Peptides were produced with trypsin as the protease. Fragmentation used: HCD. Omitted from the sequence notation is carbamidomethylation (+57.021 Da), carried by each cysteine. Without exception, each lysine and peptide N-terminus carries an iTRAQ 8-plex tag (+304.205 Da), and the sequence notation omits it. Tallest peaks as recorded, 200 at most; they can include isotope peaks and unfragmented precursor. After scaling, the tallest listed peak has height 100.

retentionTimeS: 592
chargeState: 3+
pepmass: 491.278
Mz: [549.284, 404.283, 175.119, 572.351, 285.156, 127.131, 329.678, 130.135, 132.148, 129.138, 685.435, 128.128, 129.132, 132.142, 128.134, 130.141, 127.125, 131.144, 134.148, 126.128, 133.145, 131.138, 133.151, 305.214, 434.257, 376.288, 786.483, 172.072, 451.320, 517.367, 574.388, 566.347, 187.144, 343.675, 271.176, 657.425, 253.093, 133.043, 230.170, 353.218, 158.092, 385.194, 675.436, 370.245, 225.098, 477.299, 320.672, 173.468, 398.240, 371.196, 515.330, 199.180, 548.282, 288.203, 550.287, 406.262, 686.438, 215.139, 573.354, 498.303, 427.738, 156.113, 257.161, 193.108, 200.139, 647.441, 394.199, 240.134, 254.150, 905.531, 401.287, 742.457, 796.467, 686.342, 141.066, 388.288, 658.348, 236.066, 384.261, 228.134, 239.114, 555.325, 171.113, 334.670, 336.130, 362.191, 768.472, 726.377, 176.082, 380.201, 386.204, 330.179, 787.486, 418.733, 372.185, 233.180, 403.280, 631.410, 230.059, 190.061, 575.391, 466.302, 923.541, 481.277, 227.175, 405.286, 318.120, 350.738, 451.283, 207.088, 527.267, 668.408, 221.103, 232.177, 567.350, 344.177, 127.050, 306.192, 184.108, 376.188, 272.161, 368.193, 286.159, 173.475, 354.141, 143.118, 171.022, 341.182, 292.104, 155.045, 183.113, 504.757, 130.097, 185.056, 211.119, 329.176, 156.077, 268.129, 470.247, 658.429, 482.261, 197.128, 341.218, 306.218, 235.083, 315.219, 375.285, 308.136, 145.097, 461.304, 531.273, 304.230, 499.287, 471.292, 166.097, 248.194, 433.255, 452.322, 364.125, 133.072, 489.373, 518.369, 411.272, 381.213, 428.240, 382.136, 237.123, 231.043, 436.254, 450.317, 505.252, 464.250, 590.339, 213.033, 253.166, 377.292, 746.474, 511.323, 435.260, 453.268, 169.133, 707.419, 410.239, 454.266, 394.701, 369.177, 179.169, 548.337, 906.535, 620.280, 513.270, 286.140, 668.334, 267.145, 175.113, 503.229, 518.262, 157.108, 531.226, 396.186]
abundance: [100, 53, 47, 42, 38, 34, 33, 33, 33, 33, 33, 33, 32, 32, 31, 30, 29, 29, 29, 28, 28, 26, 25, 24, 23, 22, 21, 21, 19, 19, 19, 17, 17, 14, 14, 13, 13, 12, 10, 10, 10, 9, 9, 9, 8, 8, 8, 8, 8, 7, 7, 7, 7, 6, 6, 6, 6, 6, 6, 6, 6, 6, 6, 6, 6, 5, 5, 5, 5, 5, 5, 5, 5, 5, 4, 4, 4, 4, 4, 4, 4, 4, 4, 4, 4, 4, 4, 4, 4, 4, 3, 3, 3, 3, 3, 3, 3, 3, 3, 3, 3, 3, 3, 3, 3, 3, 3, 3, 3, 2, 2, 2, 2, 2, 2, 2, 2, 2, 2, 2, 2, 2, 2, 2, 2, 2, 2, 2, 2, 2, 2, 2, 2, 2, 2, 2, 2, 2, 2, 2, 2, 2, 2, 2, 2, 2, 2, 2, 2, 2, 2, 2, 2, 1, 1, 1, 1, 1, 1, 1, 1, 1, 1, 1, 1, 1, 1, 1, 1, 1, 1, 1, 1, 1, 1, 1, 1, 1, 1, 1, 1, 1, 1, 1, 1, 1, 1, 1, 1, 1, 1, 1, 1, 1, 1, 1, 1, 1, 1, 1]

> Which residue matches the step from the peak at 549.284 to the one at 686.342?
With a residue mass of 137.059, histidine (H) matches the gap of 137.058.

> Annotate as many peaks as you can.
175.119 y1, 288.203 y2, 401.287 y3, 515.330 y4, 572.351 y5, 685.435 y6, 786.483 y7, 923.541 y8, 434.257 b1, 549.284 b2, 686.342 b3, 343.675 b3^2, 394.199 b4^2, 157.108 y1-H2O, 158.092 y1-NH3, 271.176 y2-NH3, 384.261 y3-NH3, 498.303 y4-NH3, 555.325 y5-NH3, 668.408 y6-NH3, 768.472 y7-H2O, 905.531 y8-H2O, 453.268 y8-H2O^2, 531.273 b2-H2O, 668.334 b3-H2O, 334.670 b3-H2O^2, 385.194 b4-H2O^2, 470.247 b6-H2O^2, 527.267 b7-H2O^2, 406.262 a1, 658.348 a3, 254.150 TLG-H2O internal, 272.161 TLG internal, 285.156 LGN internal, 336.130 DHT-H2O internal, 341.218 NLI internal, 354.141 DHT internal, 386.204 TLGN internal, 398.240 LGNL internal, 305.214 intact tag, 286.159 LGN internal iso1, 306.218 intact tag iso1, 344.177 b3^2 iso1, 394.701 b4^2 iso1, 435.260 b1 iso1, 550.287 b2 iso1, 573.354 y5 iso1, 686.438 y6 iso1, 787.486 y7 iso1, 906.535 y8-H2O iso1

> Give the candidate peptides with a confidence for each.
EDHTLGNLIR
How sure: very strong

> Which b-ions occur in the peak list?
b1, b2, b3 and b4.